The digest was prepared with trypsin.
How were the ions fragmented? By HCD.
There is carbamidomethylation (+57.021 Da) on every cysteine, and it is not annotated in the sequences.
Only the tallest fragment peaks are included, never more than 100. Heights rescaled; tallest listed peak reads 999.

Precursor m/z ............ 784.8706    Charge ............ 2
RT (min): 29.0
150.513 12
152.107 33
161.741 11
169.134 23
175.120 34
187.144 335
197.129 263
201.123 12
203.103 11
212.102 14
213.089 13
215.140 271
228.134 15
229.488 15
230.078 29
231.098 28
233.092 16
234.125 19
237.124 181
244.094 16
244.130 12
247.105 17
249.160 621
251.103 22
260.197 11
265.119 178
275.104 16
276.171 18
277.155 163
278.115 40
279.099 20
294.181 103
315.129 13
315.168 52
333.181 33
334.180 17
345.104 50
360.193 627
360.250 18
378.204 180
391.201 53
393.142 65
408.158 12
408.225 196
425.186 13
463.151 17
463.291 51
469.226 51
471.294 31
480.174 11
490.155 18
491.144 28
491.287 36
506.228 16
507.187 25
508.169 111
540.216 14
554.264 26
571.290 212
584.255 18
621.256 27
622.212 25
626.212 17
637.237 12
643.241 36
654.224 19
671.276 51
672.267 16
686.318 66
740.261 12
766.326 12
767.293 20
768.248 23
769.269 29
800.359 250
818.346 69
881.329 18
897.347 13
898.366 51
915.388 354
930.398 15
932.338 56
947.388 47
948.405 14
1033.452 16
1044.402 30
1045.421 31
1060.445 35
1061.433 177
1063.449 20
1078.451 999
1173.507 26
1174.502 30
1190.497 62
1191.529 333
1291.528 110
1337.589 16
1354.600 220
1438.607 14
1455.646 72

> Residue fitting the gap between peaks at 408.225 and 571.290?
Measured gap 163.065 versus residue mass 163.063: a match to tyrosine (Y).

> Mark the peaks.
187.144 -> a2, 197.129 -> b2-H2O, 215.140 -> b2, 230.078 -> internal DN, 237.124 -> internal TY-CO, 251.103 -> internal YD-CO, 265.119 -> internal TY, 276.171 -> y2-H2O, 277.155 -> y2-NH3, 278.115 -> internal YN, 279.099 -> internal YD, 294.181 -> y2, 345.104 -> internal DND, 360.193 -> b3-H2O, 378.204 -> b3, 391.201 -> y3-NH3, 393.142 -> internal YDN, 408.225 -> y3, 425.186 -> internal YNF, 463.291 -> a4, 491.287 -> b4, 506.228 -> internal IYDN, 507.187 -> internal NDYN, 508.169 -> internal YDND, 554.264 -> y4-NH3, 571.290 -> y4, 686.318 -> y5, 800.359 -> y6, 898.366 -> y7-NH3, 915.388 -> y7, 1060.445 -> y8-H2O, 1061.433 -> y8-NH3, 1078.451 -> y8, 1174.502 -> y9-NH3, 1191.529 -> y9, 1354.600 -> y10, 1455.646 -> y11

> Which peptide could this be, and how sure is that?
ITYIYDNDYNFK
Confidence in the match: high, 99%
Runners-up: none found

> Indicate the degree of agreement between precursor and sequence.
With a calculated m/z of 784.8670, the error comes to +4.6 ppm.

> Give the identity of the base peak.
The peak at m/z 1078.451 is the ion y8, which here means the last 8 residues (YDNDYNFK), charge 1+.

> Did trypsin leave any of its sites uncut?
The peptide contains none.